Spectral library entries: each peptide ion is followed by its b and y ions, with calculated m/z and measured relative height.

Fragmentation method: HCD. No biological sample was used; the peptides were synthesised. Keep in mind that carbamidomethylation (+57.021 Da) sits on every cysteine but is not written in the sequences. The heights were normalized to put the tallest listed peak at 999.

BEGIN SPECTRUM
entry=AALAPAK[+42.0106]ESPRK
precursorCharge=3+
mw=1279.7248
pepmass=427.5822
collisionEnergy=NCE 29
m/z       intensità assegnazione
143.081   100       b2
147.113   10        y1
256.166   80        b3
327.203   10        b4
393.727   30        y6(2+)
400.267   30        y3
429.246   50        y7(2+)
477.772   999       y8(2+)
487.299   60        y4
513.291   310       y9(2+)
569.833   50        y10(2+)
605.351   10        y11(2+)
616.341   110       y5
786.447   90        y6
857.484   100       y7
954.537   110       y8
END SPECTRUM

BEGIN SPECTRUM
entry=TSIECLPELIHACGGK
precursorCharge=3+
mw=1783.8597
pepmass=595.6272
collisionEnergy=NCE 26
m/z       intensità assegnazione
147.113   10        y1
189.087   230       b2
261.156   20        y3
302.171   60        b3
315.145   30        y6(2+)
421.186   20        y4
428.229   20        y8(2+)
431.214   80        b4
492.223   70        y5
541.277   789       y10(2+)
591.244   20        b5
597.819   310       y11(2+)
629.282   130       y6
677.834   749       y12(2+)
704.328   20        b6
742.366   999       y7
798.897   559       y14(2+)
842.413   130       y15(2+)
855.451   60        y8
930.424   10        b8
984.493   20        y9
1081.546  410       y10
1194.630  30        y11
END SPECTRUM

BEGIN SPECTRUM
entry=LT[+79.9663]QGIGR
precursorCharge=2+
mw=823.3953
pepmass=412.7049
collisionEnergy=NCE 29
m/z       intensità assegnazione
175.119   100       y1
232.140   310       y2
265.656   20        y5(2+)
295.105   40        b2
345.224   140       y3
402.246   999       y4
530.305   649       y5
711.319   20        y6
END SPECTRUM

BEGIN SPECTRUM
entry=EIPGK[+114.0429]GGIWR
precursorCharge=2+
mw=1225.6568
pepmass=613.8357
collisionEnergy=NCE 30
m/z       intensità assegnazione
175.119   20        y1
243.134   30        b2
361.198   10        y2
415.735   20        y6(2+)
444.246   10        y7(2+)
492.772   999       y8(2+)
588.325   70        y5
887.485   60        y7
984.537   210       y8
END SPECTRUM

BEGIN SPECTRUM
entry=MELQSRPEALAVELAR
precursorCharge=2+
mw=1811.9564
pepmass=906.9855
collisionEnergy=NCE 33
m/z       intensità assegnazione
175.119   589       y1
246.156   60        y2
261.090   310       b2
359.240   390       y3
374.174   130       b3
488.283   70        y4
502.233   60        b4
521.753   40        b9(2+)
534.806   30        y10(2+)
578.295   70        b10(2+)
587.351   50        y5
589.265   30        b5
612.857   70        y11(2+)
613.814   180       b11(2+)
656.373   50        y12(2+)
658.388   90        y6
663.348   80        b12(2+)
720.402   30        y13(2+)
727.869   80        b13(2+)
745.366   240       b6
771.472   70        y7
776.944   999       y14(2+)
784.411   30        b14(2+)
842.509   240       y8
971.461   180       b8
1042.499  40        b9
1068.605  919       y10
1155.583  60        b10
1226.620  150       b11
1325.688  110       b12
1454.731  280       b13
1567.815  70        b14
1638.852  150       b15
END SPECTRUM

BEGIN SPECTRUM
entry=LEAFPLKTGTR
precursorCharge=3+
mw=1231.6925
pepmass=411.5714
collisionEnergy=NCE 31
m/z       intensità assegnazione
175.119   50        y1
243.134   170       b2
281.669   40        y5(2+)
314.171   40        b3
333.188   80        y3
338.211   40        y6(2+)
386.737   999       y7(2+)
434.236   340       y4
460.272   220       y8(2+)
495.790   130       y9(2+)
560.311   200       y10(2+)
562.331   370       y5
675.415   180       y6
772.468   649       y7
919.536   30        y8
END SPECTRUM

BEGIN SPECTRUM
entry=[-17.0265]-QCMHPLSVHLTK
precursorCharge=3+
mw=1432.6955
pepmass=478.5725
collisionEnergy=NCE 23
m/z       intensità assegnazione
147.113   130       y1
248.160   80        y2
249.655   200       y4(2+)
272.070   230       b2
299.190   50        y5(2+)
342.706   80        y6(2+)
361.245   140       y3
447.774   999       y8(2+)
498.303   190       y4
516.303   300       y9(2+)
537.236   270       b9(2+)
540.169   430       b4
581.824   240       y10(2+)
593.778   50        b10(2+)
597.372   70        y5
644.302   130       b11(2+)
684.404   210       y6
750.306   70        b6
797.488   60        y7
837.338   110       b7
894.541   140       y8
936.407   90        b8
END SPECTRUM

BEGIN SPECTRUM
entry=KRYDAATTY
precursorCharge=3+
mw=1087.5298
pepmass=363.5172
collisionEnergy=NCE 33
m/z       intensità assegnazione
182.081   999       y1
282.150   110       b4(2+)
283.129   50        y2
285.203   60        b2
317.669   140       b5(2+)
353.188   60        b6(2+)
403.711   30        b7(2+)
448.267   40        b3
563.294   390       b4
634.331   350       b5
705.368   320       b6
806.416   120       b7
END SPECTRUM